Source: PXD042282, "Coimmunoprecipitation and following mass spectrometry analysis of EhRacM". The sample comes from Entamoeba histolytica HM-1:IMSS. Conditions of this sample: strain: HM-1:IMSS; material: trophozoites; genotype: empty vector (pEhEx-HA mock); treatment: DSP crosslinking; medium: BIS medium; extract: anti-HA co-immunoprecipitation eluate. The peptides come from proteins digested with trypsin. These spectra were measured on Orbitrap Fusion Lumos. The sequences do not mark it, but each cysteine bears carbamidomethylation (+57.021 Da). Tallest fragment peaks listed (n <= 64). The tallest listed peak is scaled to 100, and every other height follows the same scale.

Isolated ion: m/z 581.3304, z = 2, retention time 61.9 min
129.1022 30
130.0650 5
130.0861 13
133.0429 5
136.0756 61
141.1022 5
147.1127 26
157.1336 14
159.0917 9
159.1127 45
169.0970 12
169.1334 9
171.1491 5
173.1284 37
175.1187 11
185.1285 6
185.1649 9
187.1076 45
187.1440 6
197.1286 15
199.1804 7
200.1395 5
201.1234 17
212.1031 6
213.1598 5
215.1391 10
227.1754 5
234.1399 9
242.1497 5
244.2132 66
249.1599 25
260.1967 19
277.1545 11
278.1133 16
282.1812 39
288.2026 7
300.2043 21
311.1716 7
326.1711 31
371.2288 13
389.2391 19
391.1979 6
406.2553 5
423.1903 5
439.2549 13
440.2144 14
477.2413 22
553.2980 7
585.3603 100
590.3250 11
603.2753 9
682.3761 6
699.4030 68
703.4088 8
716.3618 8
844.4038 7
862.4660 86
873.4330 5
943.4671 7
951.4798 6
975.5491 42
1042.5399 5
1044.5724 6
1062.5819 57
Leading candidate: VSLYNPVELK [0.99]
Modifications: none
Monoisotopic mass: 1160.6441 Da
Bond coverage: 8 of 9
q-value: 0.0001
Assignments:
129.1022 30 y1-H2O
130.0650 5 n/a
130.0861 13 y1-NH3
133.0429 5 n/a
136.0756 61 immonium Y
141.1022 5 n/a
147.1127 26 y1
157.1336 14 n/a
159.0917 9 n/a
159.1127 45 a2
169.0970 12 b2-H2O
169.1334 9 PV-CO internal
171.1491 5 n/a
173.1284 37 SL-CO internal
175.1187 11 n/a
185.1285 6 n/a
185.1649 9 n/a
187.1076 45 b2
187.1440 6 n/a
197.1286 15 PV internal
199.1804 7 n/a
200.1395 5 n/a
201.1234 17 SL internal
212.1031 6 NP internal
213.1598 5 n/a
215.1391 10 n/a
227.1754 5 n/a
234.1399 9 n/a
242.1497 5 n/a
244.2132 66 n/a
249.1599 25 LY-CO internal
260.1967 19 y2
277.1545 11 LY internal
278.1133 16 YN internal
282.1812 39 b3-H2O
288.2026 7 n/a
300.2043 21 n/a
311.1716 7 NPV internal
326.1711 31 PVE internal
371.2288 13 y3-H2O
389.2391 19 y3
391.1979 6 LYN internal
406.2553 5 n/a
423.1903 5 n/a
439.2549 13 PVEL internal
440.2144 14 NPVE internal
477.2413 22 n/a
553.2980 7 n/a
585.3603 100 y5
590.3250 11 n/a
603.2753 9 n/a
682.3761 6 y6-NH3
699.4030 68 y6
703.4088 8 n/a
716.3618 8 n/a
844.4038 7 n/a
862.4660 86 y7
873.4330 5 n/a
943.4671 7 n/a
951.4798 6 n/a
975.5491 42 y8
1042.5399 5 n/a
1044.5724 6 y9-H2O
1062.5819 57 y9
Further peaks fit a co-eluting peptide: LDKGSIDDVVLIGGSTR, 3+, precursor 582.32. Ions: y1 175.1187 | y5 477.2413 | y6 590.3250 | y7 703.4088 | b8 844.4038 | b9 943.4671 | b10 1042.5399